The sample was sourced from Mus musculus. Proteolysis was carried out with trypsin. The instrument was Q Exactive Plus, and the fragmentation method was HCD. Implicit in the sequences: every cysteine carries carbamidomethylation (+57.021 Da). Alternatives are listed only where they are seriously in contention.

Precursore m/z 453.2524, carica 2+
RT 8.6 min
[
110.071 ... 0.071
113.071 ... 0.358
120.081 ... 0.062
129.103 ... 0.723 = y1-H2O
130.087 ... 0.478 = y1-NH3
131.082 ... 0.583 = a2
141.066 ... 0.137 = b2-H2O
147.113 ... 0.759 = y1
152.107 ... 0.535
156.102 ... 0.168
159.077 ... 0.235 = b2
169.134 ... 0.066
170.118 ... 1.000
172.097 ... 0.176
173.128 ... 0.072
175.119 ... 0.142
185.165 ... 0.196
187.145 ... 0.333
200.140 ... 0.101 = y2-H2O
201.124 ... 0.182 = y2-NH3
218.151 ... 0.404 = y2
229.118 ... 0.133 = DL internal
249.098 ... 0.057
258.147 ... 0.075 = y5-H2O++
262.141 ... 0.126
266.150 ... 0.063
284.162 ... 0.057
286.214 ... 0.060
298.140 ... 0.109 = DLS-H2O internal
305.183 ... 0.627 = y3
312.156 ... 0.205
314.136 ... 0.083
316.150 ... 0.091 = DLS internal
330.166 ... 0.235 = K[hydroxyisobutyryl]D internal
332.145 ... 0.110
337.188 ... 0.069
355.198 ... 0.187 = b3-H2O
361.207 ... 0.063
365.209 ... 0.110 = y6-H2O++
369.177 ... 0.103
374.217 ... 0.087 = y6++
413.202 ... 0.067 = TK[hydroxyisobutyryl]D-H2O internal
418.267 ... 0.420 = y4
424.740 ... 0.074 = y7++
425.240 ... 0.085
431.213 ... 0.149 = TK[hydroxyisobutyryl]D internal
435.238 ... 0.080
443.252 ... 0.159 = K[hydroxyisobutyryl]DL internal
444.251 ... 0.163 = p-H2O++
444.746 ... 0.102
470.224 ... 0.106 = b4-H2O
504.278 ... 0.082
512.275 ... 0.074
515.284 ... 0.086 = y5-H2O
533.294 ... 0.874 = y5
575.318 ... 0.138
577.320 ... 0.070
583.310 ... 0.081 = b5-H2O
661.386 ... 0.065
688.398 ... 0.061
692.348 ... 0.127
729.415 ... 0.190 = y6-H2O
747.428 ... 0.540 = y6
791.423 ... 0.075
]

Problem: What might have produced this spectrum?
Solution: GTK[hydroxyisobutyryl]DLSAK, probability 90%

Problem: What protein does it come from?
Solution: Protein transport protein Sec23A (Sec23a, Q01405), residues 191 to 198.

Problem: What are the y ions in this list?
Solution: y1, y2, y3, y4, y5, y6 and y7.

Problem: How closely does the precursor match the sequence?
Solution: A theoretical m/z of 453.2506 puts the error at +4.1 ppm.